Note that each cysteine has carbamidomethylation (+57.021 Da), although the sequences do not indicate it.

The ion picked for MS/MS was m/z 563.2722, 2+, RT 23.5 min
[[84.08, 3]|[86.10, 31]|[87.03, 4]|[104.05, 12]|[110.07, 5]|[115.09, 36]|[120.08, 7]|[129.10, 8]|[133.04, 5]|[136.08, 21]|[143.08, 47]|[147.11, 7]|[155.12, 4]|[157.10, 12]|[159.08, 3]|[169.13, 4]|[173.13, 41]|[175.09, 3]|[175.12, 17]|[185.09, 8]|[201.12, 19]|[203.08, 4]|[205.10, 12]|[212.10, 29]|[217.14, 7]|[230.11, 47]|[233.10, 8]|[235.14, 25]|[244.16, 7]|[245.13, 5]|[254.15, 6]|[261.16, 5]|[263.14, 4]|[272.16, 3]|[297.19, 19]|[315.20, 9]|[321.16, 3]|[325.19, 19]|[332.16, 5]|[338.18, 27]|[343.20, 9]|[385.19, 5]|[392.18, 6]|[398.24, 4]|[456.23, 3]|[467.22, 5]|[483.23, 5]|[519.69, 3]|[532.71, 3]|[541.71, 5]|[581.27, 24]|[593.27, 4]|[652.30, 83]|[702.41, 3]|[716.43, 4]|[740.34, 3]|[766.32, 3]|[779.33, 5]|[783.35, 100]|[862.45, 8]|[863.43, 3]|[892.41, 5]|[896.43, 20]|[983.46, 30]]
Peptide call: AASLMANEYR (prob. 0.99)
PTMs: none | Chemical formula: C47H76N14O16S | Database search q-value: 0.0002 | From protein: Multifunctional fusion protein (PSYICH_LOCUS15693, A0A9P0GGQ2) | Position in protein: 134-143 | Species: Psylliodes chrysocephalus | Order not shown by the fragments: none
Peak labels:
imm(L/I) 86.10
imm(M) 104.05
a2 115.09
imm(Y) 136.08
b2 143.08
int. AS 159.08
int. SL-CO 173.13
int. MA-CO 175.09
y1 175.12
int. SL 201.12
int. MA 203.08
b3-H2O 212.10
int. LM-CO 217.14
b3 230.11
int. LM 245.13
int. ASL-H2O 254.15
int. ASL 272.16
a4 315.20
y2-NH3 321.16
b4-H2O 325.19
int. SLM 332.16
y2 338.18
b4 343.20
y6++ 392.18
b5-H2O 456.23
y3 467.22
y8-H2O++ 483.23
y4 581.27
y5 652.30
y6-NH3 766.32
y6 783.35
y7 896.43
y8 983.46

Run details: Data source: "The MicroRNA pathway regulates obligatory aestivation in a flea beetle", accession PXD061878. Sample from Psylliodes chrysocephalus. The sample: material: whole body, adult females (pool of 4). The enzyme used for digestion was trypsin. The mass spectrometer used was Q Exactive, with HCD as the fragmentation method.